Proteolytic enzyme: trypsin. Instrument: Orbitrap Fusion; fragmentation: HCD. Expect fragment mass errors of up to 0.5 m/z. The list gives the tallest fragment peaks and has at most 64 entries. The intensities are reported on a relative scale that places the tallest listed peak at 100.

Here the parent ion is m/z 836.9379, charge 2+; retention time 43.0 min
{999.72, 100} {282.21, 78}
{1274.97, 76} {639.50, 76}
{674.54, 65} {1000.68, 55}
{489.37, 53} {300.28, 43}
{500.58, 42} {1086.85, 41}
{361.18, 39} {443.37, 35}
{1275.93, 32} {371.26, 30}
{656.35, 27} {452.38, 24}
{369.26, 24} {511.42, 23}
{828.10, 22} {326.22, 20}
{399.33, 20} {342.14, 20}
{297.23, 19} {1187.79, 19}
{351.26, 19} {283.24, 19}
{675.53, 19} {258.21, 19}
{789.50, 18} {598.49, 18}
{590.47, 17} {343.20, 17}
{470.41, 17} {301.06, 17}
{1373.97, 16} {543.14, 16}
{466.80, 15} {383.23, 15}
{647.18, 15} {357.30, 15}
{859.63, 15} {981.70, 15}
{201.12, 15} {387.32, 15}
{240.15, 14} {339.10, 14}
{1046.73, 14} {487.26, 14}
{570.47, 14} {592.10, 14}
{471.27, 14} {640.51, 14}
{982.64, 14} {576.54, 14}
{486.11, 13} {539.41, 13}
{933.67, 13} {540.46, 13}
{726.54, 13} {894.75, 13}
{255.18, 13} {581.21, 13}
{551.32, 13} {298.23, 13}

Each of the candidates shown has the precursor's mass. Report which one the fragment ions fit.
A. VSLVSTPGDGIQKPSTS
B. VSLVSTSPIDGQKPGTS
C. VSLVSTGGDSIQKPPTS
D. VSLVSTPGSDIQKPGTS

Answer: B (VSLVSTSPIDGQKPGTS). Count of matched b and y ions: 9 for A, 13 for B, 7 for C and 11 for D.

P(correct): 99%
Peak annotations: 361.18 y4, 489.37 y5, 789.50 y8, 999.72 y10, 500.58 y10(2+), 1086.85 y11, 1187.79 y12, 1274.97 y13, 1373.97 y14, 300.28 b3, 399.33 b4, 282.21 b3-H2O, 674.54 y7 or b7, 981.70 b10-H2O or y10-H2O, 828.10 precursor-H2O(2+), 1000.68 y10 isotope, 1275.93 y13 isotope